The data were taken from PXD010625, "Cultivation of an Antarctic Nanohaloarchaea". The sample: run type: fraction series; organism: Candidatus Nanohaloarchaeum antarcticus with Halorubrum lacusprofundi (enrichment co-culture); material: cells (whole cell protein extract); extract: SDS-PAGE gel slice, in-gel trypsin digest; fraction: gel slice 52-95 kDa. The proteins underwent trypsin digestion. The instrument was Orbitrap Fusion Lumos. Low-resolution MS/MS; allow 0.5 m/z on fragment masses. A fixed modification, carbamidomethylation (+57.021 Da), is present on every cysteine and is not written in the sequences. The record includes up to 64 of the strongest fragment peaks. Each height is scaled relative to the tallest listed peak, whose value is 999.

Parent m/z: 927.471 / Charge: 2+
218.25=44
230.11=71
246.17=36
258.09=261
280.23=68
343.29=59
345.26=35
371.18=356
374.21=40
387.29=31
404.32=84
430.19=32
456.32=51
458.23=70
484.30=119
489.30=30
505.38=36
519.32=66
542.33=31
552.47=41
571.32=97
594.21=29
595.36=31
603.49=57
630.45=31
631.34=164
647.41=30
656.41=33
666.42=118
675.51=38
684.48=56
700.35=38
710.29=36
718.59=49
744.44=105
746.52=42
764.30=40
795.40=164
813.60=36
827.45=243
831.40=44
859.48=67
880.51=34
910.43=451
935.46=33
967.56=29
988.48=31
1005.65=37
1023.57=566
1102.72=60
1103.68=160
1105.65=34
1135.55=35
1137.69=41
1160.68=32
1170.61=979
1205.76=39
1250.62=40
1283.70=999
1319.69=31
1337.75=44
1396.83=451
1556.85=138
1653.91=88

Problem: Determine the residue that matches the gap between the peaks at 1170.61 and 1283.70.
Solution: Observed difference: 113.09. Matching residue: leucine or isoleucine (L/I). Residue mass: 113.08.

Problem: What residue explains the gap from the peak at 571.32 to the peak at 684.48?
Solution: The spacing of 113.16 matches leucine or isoleucine (L/I), whose residue mass is 113.08.

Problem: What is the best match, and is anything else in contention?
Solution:
1. LSPCILFIDEFDSVAK: 99%

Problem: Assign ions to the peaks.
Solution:
y(2) 218.25
b(3)-18 280.23
y(4)-17 387.29
y(4) 404.32
a(4) 430.19
b(4) 458.23
y(5) 519.32
b(5) 571.32
a(6) 656.41
y(6) or b(6)-18 666.42
b(6) 684.48
y(7) 795.40
b(7)-18 813.60
y(14)(2+) 827.45
b(7) 831.40
y(8) 910.43
y(9)-18 1005.65
y(9) 1023.57
a(10) 1160.68
y(10) 1170.61
y(11) 1283.70
y(12) 1396.83
y(13) 1556.85
y(14) 1653.91

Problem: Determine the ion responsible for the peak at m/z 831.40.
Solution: m/z 831.40 is labelled b(7), which refers to the first 7 residues (LSPCILF), charge 1+.

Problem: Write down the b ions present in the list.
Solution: b4, b5, b6 and b7.